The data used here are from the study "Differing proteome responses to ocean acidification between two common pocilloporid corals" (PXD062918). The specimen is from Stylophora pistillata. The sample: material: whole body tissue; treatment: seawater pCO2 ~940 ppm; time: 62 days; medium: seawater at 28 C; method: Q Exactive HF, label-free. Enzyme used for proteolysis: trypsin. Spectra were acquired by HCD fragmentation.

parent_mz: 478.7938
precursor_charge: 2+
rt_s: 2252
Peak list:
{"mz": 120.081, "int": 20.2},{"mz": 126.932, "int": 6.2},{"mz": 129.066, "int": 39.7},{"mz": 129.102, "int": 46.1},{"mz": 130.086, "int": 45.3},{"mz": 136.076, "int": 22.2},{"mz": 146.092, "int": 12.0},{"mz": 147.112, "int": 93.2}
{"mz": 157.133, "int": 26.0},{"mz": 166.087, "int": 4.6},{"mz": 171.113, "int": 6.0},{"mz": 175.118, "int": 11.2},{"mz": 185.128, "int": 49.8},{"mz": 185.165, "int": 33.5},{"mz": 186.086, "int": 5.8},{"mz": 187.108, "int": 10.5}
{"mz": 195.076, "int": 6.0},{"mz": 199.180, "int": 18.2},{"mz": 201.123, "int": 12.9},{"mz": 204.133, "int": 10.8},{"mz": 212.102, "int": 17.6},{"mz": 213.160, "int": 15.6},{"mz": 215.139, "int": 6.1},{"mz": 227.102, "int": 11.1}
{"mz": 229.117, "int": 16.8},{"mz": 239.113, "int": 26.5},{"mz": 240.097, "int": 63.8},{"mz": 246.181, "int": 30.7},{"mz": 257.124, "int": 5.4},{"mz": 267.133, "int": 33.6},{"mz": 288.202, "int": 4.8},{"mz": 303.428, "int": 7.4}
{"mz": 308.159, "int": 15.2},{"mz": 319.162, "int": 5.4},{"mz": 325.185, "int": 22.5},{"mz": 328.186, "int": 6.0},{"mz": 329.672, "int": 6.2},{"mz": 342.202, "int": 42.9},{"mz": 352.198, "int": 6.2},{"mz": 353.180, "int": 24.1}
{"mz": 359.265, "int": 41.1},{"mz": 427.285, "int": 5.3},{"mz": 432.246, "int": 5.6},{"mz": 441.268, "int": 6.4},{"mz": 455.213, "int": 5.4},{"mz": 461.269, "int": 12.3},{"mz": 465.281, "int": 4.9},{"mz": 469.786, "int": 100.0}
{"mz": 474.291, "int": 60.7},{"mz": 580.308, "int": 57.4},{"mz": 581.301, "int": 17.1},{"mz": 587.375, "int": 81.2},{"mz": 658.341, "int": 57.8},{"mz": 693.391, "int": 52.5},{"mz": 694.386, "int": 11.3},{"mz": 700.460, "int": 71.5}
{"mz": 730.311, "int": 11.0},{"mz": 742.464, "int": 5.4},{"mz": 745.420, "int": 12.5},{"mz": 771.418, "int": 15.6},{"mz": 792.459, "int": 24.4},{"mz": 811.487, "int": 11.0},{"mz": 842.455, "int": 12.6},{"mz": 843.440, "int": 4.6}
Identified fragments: parent-H2O(2+) = 469.79, y1 = 147.11, y5 = 587.38, y6 = 700.46, b2-NH3 = 240.10, y4 = 474.29, b5-H2O = 580.31, b6-H2O = 693.39, y1-H2O = 129.10, y1-NH3 = 130.09, int. ILD = 342.20, y3 = 359.27, int. LV-CO = 185.17, y2 = 246.18, b2-H2O = 239.11, b7-H2O = 792.46, b3-NH3 = 353.18, int. LD = 229.12, int. LV = 213.16, int. LD-CO = 201.12, y7-NH3 = 811.49, int. LDLV = 441.27, b3-H2O = 352.20, int. DLV = 328.19, b2 = 257.12, b4-H2O = 465.28
Peptide candidates: {"QQILDLVK": "99%"}
Modifications: none; Chemical formula: C43H77N11O13; Error: +2.9 ppm; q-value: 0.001; Measured neutral mass: 955.573 Da; Order taken from the database: none